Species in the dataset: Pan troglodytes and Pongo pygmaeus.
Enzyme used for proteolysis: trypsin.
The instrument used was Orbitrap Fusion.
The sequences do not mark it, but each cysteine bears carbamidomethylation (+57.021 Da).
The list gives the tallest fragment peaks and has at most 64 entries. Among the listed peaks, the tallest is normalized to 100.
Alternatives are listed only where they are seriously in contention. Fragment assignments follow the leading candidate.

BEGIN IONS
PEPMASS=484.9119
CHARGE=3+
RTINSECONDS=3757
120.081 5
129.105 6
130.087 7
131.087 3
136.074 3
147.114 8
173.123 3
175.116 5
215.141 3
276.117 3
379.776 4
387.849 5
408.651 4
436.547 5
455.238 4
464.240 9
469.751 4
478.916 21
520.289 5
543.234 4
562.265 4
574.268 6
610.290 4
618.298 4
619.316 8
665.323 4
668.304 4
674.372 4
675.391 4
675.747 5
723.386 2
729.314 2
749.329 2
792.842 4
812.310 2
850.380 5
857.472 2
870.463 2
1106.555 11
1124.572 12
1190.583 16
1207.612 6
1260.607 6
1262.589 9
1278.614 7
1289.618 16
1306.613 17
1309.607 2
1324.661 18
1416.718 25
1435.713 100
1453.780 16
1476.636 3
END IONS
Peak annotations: none made
Top candidate: no confident match
Neutral mass: 1451.714 Da